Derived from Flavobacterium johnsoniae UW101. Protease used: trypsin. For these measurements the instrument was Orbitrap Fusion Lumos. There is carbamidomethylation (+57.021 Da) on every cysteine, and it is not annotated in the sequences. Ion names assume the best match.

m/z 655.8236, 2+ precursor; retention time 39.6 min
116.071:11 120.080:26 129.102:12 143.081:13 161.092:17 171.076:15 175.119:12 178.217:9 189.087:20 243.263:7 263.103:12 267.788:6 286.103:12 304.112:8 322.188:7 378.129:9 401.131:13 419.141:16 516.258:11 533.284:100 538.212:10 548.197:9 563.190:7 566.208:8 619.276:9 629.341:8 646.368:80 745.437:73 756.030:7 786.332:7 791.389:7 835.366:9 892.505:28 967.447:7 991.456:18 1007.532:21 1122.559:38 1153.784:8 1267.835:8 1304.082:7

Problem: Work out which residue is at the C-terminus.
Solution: Arginine, written R.

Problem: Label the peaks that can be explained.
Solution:
175.12	y1 +R
322.19	y2 +F
533.28	y4 +PN
646.37	y5 +L
745.44	y6 +V
892.51	y7 +F
1007.53	y8 +D
1122.56	y9 +D
189.09	b2 +ST
304.11	b3 +D
419.14	b4 +D
566.21	b5 +F
516.26	y4-NH3
629.34	y5-NH3
171.08	b2-H2O
286.10	b3-H2O
401.13	b4-H2O
548.20	b5-H2O
161.09	a2
538.21	a5
263.10	DF internal
378.13	DDF internal
120.08	imm(F)

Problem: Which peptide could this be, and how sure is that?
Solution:
- STDDFVLPNFR (prob. 0.99)

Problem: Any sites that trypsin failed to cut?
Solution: No site was missed.

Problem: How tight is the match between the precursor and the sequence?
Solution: The calculated m/z comes out at 655.8224, for an error of +1.8 ppm.

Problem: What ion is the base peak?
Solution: The signal at m/z 533.284 corresponds to y4, namely the last 4 residues (PNFR), charge 1+.